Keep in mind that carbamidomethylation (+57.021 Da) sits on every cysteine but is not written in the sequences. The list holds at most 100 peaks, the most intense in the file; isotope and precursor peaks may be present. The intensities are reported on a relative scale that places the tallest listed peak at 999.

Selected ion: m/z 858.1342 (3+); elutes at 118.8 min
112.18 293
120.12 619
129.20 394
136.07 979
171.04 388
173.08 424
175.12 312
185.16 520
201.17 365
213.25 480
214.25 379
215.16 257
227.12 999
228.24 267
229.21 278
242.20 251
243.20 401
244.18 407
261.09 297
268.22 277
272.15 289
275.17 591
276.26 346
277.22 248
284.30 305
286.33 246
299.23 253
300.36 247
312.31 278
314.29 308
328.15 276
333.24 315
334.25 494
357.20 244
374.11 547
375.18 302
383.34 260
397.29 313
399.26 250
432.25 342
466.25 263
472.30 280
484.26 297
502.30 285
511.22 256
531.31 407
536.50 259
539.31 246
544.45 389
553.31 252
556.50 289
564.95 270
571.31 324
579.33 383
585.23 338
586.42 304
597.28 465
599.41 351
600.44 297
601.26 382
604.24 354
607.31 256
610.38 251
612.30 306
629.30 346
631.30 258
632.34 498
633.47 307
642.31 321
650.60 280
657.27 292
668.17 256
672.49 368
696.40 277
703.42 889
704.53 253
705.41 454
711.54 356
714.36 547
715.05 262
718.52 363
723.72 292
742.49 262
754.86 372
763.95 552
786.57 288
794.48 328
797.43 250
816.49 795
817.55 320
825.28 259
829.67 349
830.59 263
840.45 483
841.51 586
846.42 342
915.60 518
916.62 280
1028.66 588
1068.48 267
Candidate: [Acetyl]-TMVDDLKNQLGSTVIVLATVVEGK
Confidence in the match: 0.85
Elemental formula: C112H194N28O38S
Measured neutral mass: 2571.381 Da
Order taken from the database: T1-M2, L6-Q9, L10-G11, S12-V14, E22-K24
Ions assigned: 333.24 (y3), 432.25 (y4), 531.31 (y5), 632.34 (y6), 703.42 (y7), 816.49 (y8), 915.60 (y9), 1028.66 (y10), 657.27 (y19^3), 275.17 (b2), 374.11 (b3), 604.24 (b5), 544.45 (b9^2), 629.30 (b11^2), 829.67 (b15^2), 704.53 (y7+i), 817.55 (y8+i), 916.62 (y9+i)

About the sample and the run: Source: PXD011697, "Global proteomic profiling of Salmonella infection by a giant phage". The sample: organism: Salmonella enterica serovar Typhimurium; material: cells; medium: M9CA medium with glucose. Proteolysis: trypsin. Acquisition was done on Orbitrap Fusion Lumos. The fragment scans are low resolution (about ±0.5 m/z).